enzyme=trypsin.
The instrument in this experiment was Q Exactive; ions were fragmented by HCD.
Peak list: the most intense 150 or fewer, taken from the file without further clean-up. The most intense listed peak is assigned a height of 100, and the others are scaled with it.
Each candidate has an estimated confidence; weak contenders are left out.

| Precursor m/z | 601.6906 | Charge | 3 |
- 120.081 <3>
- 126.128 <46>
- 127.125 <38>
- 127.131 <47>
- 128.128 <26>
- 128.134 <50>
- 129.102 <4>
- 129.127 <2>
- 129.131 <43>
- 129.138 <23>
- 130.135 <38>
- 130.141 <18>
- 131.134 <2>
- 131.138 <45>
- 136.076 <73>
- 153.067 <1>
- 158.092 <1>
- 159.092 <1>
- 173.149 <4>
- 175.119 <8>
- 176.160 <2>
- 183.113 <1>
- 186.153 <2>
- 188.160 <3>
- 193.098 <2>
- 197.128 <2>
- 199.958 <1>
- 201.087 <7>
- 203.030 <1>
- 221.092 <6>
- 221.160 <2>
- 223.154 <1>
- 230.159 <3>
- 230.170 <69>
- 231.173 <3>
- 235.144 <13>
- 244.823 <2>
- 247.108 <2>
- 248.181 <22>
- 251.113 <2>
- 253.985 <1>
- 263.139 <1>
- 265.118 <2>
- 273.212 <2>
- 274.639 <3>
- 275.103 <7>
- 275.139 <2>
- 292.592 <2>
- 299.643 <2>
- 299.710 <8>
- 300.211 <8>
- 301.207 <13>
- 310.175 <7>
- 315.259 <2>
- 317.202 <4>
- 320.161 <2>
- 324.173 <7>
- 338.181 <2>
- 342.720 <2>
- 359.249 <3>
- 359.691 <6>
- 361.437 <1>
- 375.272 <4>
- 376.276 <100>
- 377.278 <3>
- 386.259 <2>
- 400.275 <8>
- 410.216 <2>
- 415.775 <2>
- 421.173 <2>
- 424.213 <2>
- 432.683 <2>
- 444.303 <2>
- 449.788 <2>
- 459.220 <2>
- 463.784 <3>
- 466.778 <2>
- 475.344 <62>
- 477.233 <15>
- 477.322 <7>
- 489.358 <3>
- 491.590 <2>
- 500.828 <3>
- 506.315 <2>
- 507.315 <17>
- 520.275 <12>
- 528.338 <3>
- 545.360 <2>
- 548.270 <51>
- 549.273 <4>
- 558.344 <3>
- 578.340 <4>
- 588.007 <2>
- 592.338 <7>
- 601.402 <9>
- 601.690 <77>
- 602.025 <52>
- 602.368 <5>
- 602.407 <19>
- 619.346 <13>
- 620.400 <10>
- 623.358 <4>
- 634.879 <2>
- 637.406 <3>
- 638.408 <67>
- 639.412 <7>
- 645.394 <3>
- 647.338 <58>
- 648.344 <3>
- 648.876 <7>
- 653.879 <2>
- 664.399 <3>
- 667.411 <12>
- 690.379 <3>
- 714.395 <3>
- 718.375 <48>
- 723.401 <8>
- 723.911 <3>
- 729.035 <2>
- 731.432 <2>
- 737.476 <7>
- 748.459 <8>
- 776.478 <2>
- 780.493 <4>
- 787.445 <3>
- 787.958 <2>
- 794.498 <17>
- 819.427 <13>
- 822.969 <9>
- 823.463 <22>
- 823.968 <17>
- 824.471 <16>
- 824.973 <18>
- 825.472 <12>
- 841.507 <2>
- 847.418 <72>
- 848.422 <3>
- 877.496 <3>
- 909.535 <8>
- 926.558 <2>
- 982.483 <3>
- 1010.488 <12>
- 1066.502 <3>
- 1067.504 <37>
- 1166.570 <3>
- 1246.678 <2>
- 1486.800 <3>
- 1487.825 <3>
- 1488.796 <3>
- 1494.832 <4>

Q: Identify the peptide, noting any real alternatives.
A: [TMT6plex]-AVQRLEEQLMK[TMT6plex]
Confidence: 99%

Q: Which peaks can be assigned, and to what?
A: 376.276 y1; 507.315 y2; 620.400 y3; 748.459 y4; 877.496 y5; 301.207 b1; 400.275 b2; 528.338 b3; 342.720 b4++; 926.558 b6; 463.784 b6++; 592.338 b8++; 648.876 b9++; 714.395 b10++; 359.249 y1-NH3; 731.432 y4-NH3; 667.411 b4-NH3; 780.493 b5-NH3; 909.535 b6-NH3; 273.212 a1; 601.690 precursor+++; 230.170 intact tag; 126.128 reporter; 127.125 reporter; 127.131 reporter; 128.128 reporter; 128.134 reporter; 129.127 reporter; 129.131 reporter; 129.138 reporter; 130.135 reporter; 130.141 reporter; 131.134 reporter; 131.138 reporter; 231.173 intact tag M+1; 377.278 y1 M+1; 602.025 precursor+++ M+1
Probably co-isolated: [TMT6plex]-SC[Carbamidomethyl]AVAEYGVYVK[TMT6plex] [z=3] - 475.344 y2; 477.233 b2; 548.270 b3; 638.408 y3; 647.338 b4; 718.375 b5; 737.476 y4; 794.498 y5; 847.418 b6; 1067.504 b8; 1166.570 b9